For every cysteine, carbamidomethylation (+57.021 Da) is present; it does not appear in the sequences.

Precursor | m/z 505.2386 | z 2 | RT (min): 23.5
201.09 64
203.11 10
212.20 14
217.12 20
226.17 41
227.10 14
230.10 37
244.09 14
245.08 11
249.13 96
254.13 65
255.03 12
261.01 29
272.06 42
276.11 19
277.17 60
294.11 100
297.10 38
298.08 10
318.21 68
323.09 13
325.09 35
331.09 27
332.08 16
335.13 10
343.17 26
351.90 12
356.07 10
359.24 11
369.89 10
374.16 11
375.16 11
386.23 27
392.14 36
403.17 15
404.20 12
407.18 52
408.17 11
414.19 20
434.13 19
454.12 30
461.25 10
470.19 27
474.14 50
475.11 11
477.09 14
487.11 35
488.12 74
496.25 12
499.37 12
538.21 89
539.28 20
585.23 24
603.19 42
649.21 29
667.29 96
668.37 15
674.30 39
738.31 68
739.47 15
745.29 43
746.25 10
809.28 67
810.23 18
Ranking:
  EAAAEMIM(ox)K - 0.99
Formula: C41H72N10O15S2
Monoisotopic mass: 1008.4620 Da
Error: +0.6 ppm
Share of listed intensity explained: 41%
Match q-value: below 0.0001
Protein: Gamma-glutamyl phosphate reductase (proA, P39821)
Location: 13-21
Precursor neutral mass: 1008.463 Da
Order not shown by the fragments: E1-A2, M8-K9
What each peak is:
  294.11 y2
  667.29 y5
  538.21 y4
  738.31 y6
  809.28 y7
  201.09 b2
  407.18 y3
  603.19 b6
  272.06 b3
  454.12 b5-H2O
  343.17 b4
  585.23 b6-H2O
  539.28 y4 M+1
  276.11 y2-H2O
  810.23 y7 M+1
  739.47 y6 M+1
  668.37 y5 M+1
  244.09 a3
  496.25 parent-H2O^2
  408.17 y3 M+1

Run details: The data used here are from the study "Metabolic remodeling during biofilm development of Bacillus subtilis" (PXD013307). Sample: Bacillus subtilis subsp. subtilis NCIB 3610 = ATCC 6051 = DSM 10. Recorded for this sample: strain: NCIB 3610; material: pellicle biofilm cells; time: 28 h. Proteins were subjected to digestion with trypsin. Fragment ions were generated by HCD. Fragment tolerance: 0.5 m/z.